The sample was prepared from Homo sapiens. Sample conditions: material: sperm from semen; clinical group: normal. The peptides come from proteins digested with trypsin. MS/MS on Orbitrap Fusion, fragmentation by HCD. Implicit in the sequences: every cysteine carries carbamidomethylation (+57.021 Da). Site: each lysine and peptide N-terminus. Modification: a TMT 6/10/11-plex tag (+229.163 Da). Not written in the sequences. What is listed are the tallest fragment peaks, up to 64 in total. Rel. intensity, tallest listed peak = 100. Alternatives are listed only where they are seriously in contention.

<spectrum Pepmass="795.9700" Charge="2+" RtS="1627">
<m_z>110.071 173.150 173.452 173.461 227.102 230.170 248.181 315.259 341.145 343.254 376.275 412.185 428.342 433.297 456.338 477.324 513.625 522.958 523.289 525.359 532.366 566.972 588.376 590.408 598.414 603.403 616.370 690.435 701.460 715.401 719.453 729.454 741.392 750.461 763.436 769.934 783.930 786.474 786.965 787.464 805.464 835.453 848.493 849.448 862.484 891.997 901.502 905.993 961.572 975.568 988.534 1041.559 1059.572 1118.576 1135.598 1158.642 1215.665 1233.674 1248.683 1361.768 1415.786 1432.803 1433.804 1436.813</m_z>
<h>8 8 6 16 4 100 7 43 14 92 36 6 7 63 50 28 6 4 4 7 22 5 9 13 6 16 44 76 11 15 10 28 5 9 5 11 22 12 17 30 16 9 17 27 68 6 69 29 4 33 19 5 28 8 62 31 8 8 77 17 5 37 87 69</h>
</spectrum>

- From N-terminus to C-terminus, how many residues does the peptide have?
  11 residues in total.

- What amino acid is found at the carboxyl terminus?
  That is lysine (K).

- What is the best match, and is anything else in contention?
  - IICLGDSAVGK - 99%

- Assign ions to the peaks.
  230.170	cleaved tag
315.259	a1
343.254	b1
376.275	y1
428.342	a2
433.297	y2
456.338	b2
532.366	y3
588.376	a3
603.403	y4
616.370	b3
690.435	y5
701.460	a4
729.454	b4
786.474	b5
786.965	p-18(2+)
787.464	p-18(2+)+i
805.464	y6
862.484	y7
901.502	b6
975.568	y8
988.534	b7
1041.559	b8-18
1059.572	b8
1118.576	y9-17
1135.598	y9
1158.642	b9
1215.665	b10
1248.683	y10

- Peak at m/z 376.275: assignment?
  m/z 376.275 is y1: the last residue (K), charge 1+.